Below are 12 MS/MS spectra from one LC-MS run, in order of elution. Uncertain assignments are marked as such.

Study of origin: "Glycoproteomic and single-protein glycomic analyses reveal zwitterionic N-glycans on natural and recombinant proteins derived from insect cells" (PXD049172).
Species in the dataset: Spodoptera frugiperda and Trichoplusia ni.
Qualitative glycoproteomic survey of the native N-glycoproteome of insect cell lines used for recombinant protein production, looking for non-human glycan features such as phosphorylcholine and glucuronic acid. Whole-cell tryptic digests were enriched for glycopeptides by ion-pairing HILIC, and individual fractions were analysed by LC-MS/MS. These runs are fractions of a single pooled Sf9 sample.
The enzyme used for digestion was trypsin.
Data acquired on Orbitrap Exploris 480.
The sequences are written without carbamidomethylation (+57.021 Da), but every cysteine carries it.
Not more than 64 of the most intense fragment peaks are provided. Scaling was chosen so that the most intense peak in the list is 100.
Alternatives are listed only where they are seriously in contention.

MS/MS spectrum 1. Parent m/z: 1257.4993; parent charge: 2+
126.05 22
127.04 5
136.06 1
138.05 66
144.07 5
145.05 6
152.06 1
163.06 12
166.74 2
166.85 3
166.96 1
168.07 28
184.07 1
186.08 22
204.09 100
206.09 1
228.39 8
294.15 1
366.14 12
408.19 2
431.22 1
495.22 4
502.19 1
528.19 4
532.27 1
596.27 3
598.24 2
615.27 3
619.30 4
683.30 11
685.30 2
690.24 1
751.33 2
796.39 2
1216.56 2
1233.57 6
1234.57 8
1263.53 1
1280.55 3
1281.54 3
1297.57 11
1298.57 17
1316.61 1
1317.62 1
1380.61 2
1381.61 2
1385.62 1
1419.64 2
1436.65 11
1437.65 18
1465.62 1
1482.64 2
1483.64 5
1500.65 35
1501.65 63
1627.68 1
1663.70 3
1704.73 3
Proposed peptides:
1. DTNGN[Glycan:HexNAc2Hex5]ISTSNM[Oxidation]K [0.90]
Modified residues: an N-glycan of composition HexNAc2Hex5 on N5 and oxidation on M11 | Elemental formula: C95H160N18O58S | Mass error: -0.2 ppm | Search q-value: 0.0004
Assignments: 138.05: HexNAc fragment | 144.07: HexNAc fragment | 168.07: HexNAc-2H2O | 186.08: HexNAc-H2O | 204.09: HexNAc | 294.15: y2 | 366.14: HexHexNAc | 408.19: y3 | 431.22: y4-CH4SO | 495.22: y4 | 502.19: b5 | 528.19: Hex2HexNAc | 532.27: y5-CH4SO | 596.27: y5 | 598.24: b6-NH3 | 615.27: b6 | 619.30: y6-CH4SO | 683.30: y6 | 796.39: y7 | 1297.57: Y0 | 1298.57: Y0 isotope | 1500.65: Y1 | 1501.65: Y1 isotope

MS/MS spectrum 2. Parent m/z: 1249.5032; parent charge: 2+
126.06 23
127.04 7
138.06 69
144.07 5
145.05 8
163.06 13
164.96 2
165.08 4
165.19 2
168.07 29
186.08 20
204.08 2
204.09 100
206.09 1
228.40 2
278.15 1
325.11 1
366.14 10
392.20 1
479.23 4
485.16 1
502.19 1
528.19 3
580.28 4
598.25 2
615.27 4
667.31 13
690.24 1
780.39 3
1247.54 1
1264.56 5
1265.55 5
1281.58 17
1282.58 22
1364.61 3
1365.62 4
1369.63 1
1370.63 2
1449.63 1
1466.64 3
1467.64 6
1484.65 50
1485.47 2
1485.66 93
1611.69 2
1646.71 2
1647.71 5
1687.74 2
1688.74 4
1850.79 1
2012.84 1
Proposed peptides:
1. DTNGN[Glycan:HexNAc2Hex5]ISTSNMK [0.90]
Modified residues: an N-glycan of composition HexNAc2Hex5 on N5 | Elemental formula: C95H160N18O57S | Mass error: +0.9 ppm | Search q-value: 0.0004
Assignments: 138.06: HexNAc fragment | 144.07: HexNAc fragment | 168.07: HexNAc-2H2O | 186.08: HexNAc-H2O | 204.09: HexNAc | 278.15: y2 | 366.14: HexHexNAc | 392.20: y3 | 479.23: y4 | 485.16: b5-NH3 | 502.19: b5 | 528.19: Hex2HexNAc | 580.28: y5 | 598.25: b6-NH3 | 615.27: b6 | 667.31: y6 | 780.39: y7 | 1281.58: Y0 | 1282.58: Y0 isotope | 1484.65: Y1 | 1687.74: Y2

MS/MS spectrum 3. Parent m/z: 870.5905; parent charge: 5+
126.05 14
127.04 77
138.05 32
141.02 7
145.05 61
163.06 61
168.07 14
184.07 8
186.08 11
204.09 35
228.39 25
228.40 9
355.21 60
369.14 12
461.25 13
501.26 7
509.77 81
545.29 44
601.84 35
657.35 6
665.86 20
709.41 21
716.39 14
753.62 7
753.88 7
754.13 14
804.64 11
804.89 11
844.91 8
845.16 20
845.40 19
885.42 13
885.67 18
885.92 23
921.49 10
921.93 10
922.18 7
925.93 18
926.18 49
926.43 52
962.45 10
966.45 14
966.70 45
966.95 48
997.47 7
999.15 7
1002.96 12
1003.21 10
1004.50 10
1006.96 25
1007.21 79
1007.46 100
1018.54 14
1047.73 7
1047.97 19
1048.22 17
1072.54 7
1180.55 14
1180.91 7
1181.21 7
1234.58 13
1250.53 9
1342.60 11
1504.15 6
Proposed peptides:
1. RRGEEN[Glycan:HexNAc2Hex7]VTFCQTQLAPPDSPPRPR [0.90]
Modified residues: an N-glycan of composition HexNAc2Hex7 on N6 | Elemental formula: C176H286N42O83S | Mass error: -0.2 ppm | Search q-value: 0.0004
Assignments: 138.05: HexNAc fragment | 168.07: HexNAc-2H2O | 186.08: HexNAc-H2O | 204.09: HexNAc | 355.21: y6 2+ | 461.25: y8 2+ | 501.26: y9-NH3 2+ | 509.77: y9 2+ | 545.29: y10 2+ | 601.84: y11 2+ | 657.35: y12-NH3 2+ | 665.86: y12 2+ | 709.41: y6 | 716.39: y13 2+ | 753.62: Y1 4+ | 753.88: Y1 4+ isotope | 754.13: Y1 4+ 2nd isotope | 844.91: Y3 4+ | 845.16: Y3 4+ isotope | 845.40: Y3 4+ 2nd isotope | 885.42: Y4 4+ | 885.67: Y4 4+ isotope | 885.92: Y4 4+ 2nd isotope | 921.49: y8 | 925.93: Y5 4+ | 926.18: Y5 4+ isotope | 926.43: Y5 4+ 2nd isotope | 1004.50: Y1 3+ | 1018.54: y9

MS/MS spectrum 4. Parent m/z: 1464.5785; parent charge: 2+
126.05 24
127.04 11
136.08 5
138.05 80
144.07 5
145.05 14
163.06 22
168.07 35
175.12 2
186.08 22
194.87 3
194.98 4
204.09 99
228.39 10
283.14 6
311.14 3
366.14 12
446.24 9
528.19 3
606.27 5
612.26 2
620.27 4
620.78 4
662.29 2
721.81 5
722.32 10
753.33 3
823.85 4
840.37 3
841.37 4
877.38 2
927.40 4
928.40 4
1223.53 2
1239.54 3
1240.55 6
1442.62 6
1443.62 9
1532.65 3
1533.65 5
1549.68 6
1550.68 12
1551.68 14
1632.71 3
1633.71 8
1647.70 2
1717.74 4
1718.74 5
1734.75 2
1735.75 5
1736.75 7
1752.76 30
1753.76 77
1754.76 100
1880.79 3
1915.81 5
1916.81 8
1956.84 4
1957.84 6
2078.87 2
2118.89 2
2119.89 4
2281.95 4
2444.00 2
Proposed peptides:
1. YFPTN[Glycan:HexNAc2Hex6]SSFCPSSR [0.90]
Modified residues: an N-glycan of composition HexNAc2Hex6 on N5 | Elemental formula: C120H182N20O62S | Mass error: +0.0 ppm | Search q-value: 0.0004
Assignments: 136.08: immonium Y | 138.05: HexNAc fragment | 144.07: HexNAc fragment | 168.07: HexNAc-2H2O | 175.12: y1 | 186.08: HexNAc-H2O | 204.09: HexNAc | 283.14: a2 | 311.14: b2 | 366.14: HexHexNAc | 446.24: y4 | 528.19: Hex2HexNAc | 606.27: y5 | 620.27: y11 2+ | 620.78: y11 2+ isotope | 753.33: y6 | 840.37: y7 | 927.40: y8 | 928.40: y8 isotope | 1239.54: y11 | 1549.68: Y0 | 1752.76: Y1

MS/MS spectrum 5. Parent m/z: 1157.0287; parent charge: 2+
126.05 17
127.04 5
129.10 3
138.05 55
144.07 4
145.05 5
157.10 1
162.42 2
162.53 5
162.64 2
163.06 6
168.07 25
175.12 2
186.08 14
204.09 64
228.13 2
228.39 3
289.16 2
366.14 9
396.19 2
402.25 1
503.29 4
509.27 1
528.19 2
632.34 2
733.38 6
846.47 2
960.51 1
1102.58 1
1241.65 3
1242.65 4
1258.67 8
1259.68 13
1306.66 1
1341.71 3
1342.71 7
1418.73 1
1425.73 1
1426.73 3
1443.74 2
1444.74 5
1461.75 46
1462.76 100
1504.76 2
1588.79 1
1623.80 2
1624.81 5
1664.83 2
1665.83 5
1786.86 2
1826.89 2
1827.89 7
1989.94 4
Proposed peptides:
1. GVAAN[Glycan:HexNAc2Hex4]LTETLNR [0.90]
Modified residues: an N-glycan of composition HexNAc2Hex4 on N5 | Elemental formula: C92H157N19O49 | Mass error: +2.2 ppm | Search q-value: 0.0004
Assignments: 129.10: a2 | 138.05: HexNAc fragment | 144.07: HexNAc fragment | 157.10: b2 | 168.07: HexNAc-2H2O | 175.12: y1 | 186.08: HexNAc-H2O | 204.09: HexNAc | 228.13: b3 | 289.16: y2 | 366.14: HexHexNAc | 396.19: b5-NH3 | 402.25: y3 | 503.29: y4 | 509.27: b6-NH3 | 528.19: Hex2HexNAc | 632.34: y5 | 733.38: y6 | 846.47: y7 | 960.51: y8 | 1102.58: y10 | 1258.67: Y0 | 1461.75: Y1 | 1664.83: Y2 | 1826.89: Y3

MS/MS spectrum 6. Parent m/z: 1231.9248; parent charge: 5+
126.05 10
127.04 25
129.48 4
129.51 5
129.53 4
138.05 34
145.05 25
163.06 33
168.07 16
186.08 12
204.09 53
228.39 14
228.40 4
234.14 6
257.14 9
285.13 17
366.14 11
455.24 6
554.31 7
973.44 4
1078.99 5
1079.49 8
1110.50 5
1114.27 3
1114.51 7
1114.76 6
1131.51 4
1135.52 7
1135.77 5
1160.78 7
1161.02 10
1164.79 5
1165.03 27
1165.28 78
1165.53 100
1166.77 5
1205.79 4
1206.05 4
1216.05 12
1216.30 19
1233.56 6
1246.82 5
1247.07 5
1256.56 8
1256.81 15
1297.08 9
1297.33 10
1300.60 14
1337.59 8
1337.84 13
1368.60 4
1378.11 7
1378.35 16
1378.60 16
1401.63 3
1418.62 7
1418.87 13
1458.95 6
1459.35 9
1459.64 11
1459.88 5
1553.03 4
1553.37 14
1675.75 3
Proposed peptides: not identified

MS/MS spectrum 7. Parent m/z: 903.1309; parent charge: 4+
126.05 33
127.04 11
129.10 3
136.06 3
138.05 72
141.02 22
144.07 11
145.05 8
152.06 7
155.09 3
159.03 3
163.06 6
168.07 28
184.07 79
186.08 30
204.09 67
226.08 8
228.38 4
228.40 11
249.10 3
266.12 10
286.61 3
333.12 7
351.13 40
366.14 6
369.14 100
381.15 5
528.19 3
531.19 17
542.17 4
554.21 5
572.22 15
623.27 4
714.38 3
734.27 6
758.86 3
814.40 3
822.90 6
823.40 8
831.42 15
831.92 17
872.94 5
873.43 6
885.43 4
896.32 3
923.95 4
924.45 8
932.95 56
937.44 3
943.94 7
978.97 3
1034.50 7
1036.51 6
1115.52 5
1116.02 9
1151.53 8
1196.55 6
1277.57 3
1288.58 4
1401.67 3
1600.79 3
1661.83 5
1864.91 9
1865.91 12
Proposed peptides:
1. HQDLENSIVDHLNK with an N-glycan of about 1947 Da, composition not settled, taking the precursor as the M+1 isotope peak [0.90]
Assignments: 129.10: y1-H2O | 138.05: HexNAc fragment | 144.07: HexNAc fragment | 168.07: HexNAc-2H2O | 186.08: HexNAc-H2O | 204.09: HexNAc | 249.10: b2-NH3 | 266.12: b2 | 366.14: HexHexNAc | 381.15: b3 | 528.19: Hex2HexNAc | 623.27: b5 | 831.42: Y0 2+ | 831.92: Y0 2+ isotope | 932.95: Y1 2+ | 937.44: b8 | 1034.50: Y2 2+ | 1036.51: b9 | 1115.52: Y3 2+ | 1116.02: Y3 2+ isotope | 1151.53: b10 | 1196.55: Y4 2+ | 1277.57: Y5 2+ | 1288.58: b11 | 1401.67: b12 | 1661.83: Y0 | 1864.91: Y1 | 1865.91: Y1 isotope

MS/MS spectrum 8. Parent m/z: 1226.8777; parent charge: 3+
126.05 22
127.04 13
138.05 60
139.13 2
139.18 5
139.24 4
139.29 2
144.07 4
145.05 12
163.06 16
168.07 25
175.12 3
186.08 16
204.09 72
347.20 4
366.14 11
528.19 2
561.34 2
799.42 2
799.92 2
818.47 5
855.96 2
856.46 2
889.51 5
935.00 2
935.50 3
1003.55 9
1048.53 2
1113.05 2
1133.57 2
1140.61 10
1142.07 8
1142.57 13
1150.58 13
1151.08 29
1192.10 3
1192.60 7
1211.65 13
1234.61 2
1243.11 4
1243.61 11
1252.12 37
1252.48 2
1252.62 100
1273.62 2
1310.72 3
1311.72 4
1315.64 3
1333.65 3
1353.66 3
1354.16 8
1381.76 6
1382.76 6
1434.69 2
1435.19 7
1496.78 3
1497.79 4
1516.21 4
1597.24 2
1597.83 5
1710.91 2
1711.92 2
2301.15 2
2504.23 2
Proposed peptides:
1. STEN[Glycan:HexNAc2Hex6]GTLTDAVAHNAGSLTITAR [0.90]
Modified residues: an N-glycan of composition HexNAc2Hex6 on N4 | Elemental formula: C146H244N32O77 | Mass error: -1.3 ppm | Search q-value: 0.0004
Assignments: 138.05: HexNAc fragment | 144.07: HexNAc fragment | 168.07: HexNAc-2H2O | 175.12: y1 | 186.08: HexNAc-H2O | 204.09: HexNAc | 347.20: y3 | 366.14: HexHexNAc | 528.19: Hex2HexNAc | 561.34: y5 | 799.42: y16 2+ | 799.92: y16 2+ isotope | 818.47: y8 | 855.96: y17 2+ | 856.46: y17 2+ isotope | 889.51: y9 | 935.00: y19 2+ | 935.50: y19 2+ isotope | 1003.55: y10 | 1140.61: y11 | 1150.58: Y0 2+ | 1151.08: Y0 2+ isotope | 1211.65: y12 | 1252.12: Y1 2+ | 1252.62: Y1 2+ isotope | 1310.72: y13 | 1311.72: y13 isotope | 1353.66: Y2 2+ | 1354.16: Y2 2+ isotope | 1381.76: y14 | 1382.76: y14 isotope | 1434.69: Y3 2+ | 1496.78: y15 | 1497.79: y15 isotope | 1597.83: y16 | 1710.91: y17 | 1711.92: y17 isotope

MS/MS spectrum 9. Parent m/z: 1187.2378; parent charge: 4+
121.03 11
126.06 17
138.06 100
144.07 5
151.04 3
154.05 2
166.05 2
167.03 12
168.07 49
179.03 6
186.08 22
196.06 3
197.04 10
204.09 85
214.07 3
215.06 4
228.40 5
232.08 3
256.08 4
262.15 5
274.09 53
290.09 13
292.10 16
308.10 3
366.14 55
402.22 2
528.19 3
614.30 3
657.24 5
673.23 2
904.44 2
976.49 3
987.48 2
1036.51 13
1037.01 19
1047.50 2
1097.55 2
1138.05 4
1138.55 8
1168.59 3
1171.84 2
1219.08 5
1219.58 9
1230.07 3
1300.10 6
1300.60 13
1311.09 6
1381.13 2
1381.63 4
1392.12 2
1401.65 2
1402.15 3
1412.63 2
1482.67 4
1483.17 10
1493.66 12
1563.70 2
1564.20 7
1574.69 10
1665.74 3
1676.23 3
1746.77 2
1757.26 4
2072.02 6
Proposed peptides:
1. KLCPDCPLLAPLN[Glycan:HexNAc5Hex6NeuAc2NeuGc1]DSR [0.90]
Modified residues: an N-glycan of composition HexNAc5Hex6NeuAc2NeuGc1 on N13 | Elemental formula: C188H309N31O105S2 | Mass error: -0.3 ppm | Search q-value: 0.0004 | Protein match: Alpha-2-HS-glycoprotein (AHSG, P12763) | Protein positions: 144-159 | Taxon: Bos taurus
Assignments: 138.06: HexNAc fragment | 144.07: HexNAc fragment | 168.07: HexNAc-2H2O | 186.08: HexNAc-H2O | 204.09: HexNAc | 262.15: y2 | 274.09: NeuAc-H2O | 290.09: NeuGc-H2O | 292.10: NeuAc | 308.10: NeuGc | 366.14: HexHexNAc | 402.22: b3 | 528.19: Hex2HexNAc | 614.30: b5 | 657.24: HexHexNAcNeuAc | 1036.51: Y1 2+ | 1037.01: Y1 2+ isotope | 1097.55: b9 | 1138.05: Y2 2+ | 1138.55: Y2 2+ isotope | 1168.59: b10 | 1219.08: Y3 2+ | 1219.58: Y3 2+ isotope | 1300.10: Y4 2+ | 1300.60: Y4 2+ isotope | 1381.13: Y5 2+ | 1381.63: Y5 2+ isotope | 2072.02: Y1

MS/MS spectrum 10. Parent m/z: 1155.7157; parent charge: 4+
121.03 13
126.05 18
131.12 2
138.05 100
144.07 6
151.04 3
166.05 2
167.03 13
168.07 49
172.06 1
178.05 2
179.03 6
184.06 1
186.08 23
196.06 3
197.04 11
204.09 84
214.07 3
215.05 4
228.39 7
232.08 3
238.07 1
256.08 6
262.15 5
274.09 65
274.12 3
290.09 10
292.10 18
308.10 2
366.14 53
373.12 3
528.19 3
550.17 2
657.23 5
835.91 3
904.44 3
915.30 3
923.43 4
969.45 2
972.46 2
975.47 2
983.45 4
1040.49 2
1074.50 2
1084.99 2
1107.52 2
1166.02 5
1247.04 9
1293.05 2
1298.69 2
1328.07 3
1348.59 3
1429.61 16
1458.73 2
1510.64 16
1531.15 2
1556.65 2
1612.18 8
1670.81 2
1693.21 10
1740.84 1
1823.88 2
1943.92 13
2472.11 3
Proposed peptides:
1. LCPDCPLLAPLN[Glycan:HexNAc5Hex6NeuAc2NeuGc1]DSR with an M+2 precursor [0.90]
Modified residues: an N-glycan of composition HexNAc5Hex6NeuAc2NeuGc1 on N12 | Elemental formula: C182H297N29O104S2 | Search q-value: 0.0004 | Protein match: Alpha-2-HS-glycoprotein (AHSG, P12763) | Protein positions: 145-159 | Taxon: Bos taurus
Assignments: 138.05: HexNAc fragment | 144.07: HexNAc fragment | 168.07: HexNAc-2H2O | 186.08: HexNAc-H2O | 204.09: HexNAc | 262.15: y2 | 274.09: NeuAc-H2O | 274.12: b2 | 290.09: NeuGc-H2O | 292.10: NeuAc | 308.10: NeuGc | 366.14: HexHexNAc | 373.12: int CPD | 528.19: Hex2HexNAc | 657.23: HexHexNAcNeuAc | 969.45: b8 | 972.46: Y1 2+ | 1040.49: b9 | 1740.84: Y0 | 1943.92: Y1

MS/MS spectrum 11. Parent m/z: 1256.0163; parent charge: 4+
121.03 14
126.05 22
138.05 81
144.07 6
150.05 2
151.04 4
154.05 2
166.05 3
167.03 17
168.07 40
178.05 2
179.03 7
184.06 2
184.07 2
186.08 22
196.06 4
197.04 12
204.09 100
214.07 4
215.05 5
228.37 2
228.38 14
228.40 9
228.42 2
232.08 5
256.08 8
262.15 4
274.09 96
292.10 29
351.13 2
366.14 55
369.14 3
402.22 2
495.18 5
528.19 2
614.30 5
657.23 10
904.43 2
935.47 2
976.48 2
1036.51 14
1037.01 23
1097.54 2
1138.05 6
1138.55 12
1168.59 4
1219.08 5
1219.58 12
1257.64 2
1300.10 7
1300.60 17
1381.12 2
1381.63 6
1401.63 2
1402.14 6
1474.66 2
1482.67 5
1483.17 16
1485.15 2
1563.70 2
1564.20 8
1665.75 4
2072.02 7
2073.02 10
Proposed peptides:
1. KLCPDCPLLAPLN[Glycan:HexNAc5Hex6NeuAc4]DSR [0.90]
Modified residues: an N-glycan of composition HexNAc5Hex6NeuAc4 on N13 | Elemental formula: C199H326N32O112S2 | Mass error: +2.4 ppm | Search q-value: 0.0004 | Protein match: Alpha-2-HS-glycoprotein (AHSG, P12763) | Protein positions: 144-159 | Taxon: Bos taurus
Assignments: 138.05: HexNAc fragment | 144.07: HexNAc fragment | 168.07: HexNAc-2H2O | 186.08: HexNAc-H2O | 204.09: HexNAc | 262.15: y2 | 274.09: NeuAc-H2O | 292.10: NeuAc | 366.14: HexHexNAc | 402.22: b3 | 528.19: Hex2HexNAc | 614.30: b5 | 657.23: HexHexNAcNeuAc | 1036.51: Y1 2+ | 1037.01: Y1 2+ isotope | 1097.54: b9 | 1138.05: Y2 2+ | 1138.55: Y2 2+ isotope | 1168.59: b10 | 1219.08: Y3 2+ | 1219.58: Y3 2+ isotope | 1300.10: Y4 2+ | 1300.60: Y4 2+ isotope | 1381.12: Y5 2+ | 1381.63: Y5 2+ isotope | 2072.02: Y1 | 2073.02: Y1 isotope

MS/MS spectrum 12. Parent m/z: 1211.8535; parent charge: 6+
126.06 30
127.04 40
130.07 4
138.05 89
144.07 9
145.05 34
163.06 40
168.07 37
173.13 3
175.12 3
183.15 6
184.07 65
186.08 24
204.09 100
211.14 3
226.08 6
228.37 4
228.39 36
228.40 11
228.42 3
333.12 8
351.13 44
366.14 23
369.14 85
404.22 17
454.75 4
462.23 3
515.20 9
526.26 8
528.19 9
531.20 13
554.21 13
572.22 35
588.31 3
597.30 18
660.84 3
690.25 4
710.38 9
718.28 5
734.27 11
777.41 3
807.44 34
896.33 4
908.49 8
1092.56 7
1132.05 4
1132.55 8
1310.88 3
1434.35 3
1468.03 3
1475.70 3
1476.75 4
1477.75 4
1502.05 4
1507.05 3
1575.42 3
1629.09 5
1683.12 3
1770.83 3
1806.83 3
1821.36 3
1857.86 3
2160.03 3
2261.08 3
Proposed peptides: unassigned